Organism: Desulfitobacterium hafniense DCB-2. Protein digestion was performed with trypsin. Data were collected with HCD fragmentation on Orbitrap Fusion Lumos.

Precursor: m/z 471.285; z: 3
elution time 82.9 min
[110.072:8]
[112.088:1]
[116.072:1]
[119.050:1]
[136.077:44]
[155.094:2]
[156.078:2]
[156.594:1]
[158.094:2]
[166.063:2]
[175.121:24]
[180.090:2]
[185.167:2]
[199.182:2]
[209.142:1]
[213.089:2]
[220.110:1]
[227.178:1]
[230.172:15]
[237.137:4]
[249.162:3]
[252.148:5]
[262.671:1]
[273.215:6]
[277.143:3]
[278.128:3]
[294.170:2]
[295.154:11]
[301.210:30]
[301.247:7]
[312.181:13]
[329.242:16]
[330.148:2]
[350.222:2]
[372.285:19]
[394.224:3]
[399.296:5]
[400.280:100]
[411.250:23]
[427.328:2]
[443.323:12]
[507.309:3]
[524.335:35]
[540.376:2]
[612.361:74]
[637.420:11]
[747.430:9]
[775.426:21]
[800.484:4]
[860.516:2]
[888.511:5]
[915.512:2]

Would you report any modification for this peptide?
The answer is yes: a TMT 6/10/11-plex tag on the N-terminus.

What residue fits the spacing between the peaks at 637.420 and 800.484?
A difference of 163.064 is observed; it matches tyrosine (Y), residue mass 163.063.

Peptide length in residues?
Peptide length = 10 residues.

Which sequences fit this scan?
[+229.1629]-VAPDYLLVHR
Certainty: 99%

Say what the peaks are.
400.280 -> b2, 612.361 -> b4, 136.077 -> immonium Y, 524.335 -> y4, 175.121 -> y1, 411.250 -> y3, 775.426 -> b5, 372.285 -> a2, 329.242 -> b1, 230.172 -> whole tag, 312.181 -> y2, 637.420 -> y5, 295.154 -> y2-17, 747.430 -> a5, 110.072 -> immonium H, 301.247 -> a1, 888.511 -> b6, 237.137 -> internal VH, 800.484 -> y6, 394.224 -> y3-17, 507.309 -> y4-17, 158.094 -> y1-17, 350.222 -> internal LVH, 213.089 -> internal PD, 199.182 -> internal LL-28, 860.516 -> a6, 915.512 -> y7, 294.170 -> y2-18, 227.178 -> internal LL, 156.594 -> y2^2, 209.142 -> internal VH-28, 112.088 -> immonium R-17, 262.671 -> y4^2

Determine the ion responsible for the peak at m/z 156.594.
m/z 156.594: y2^2, the last 2 residues (HR), charge 2+.

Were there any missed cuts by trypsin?
No missed cleavages.

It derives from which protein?
Aldehyde dehydrogenase (Dhaf_2181, B8FSK4), residues 245 to 254.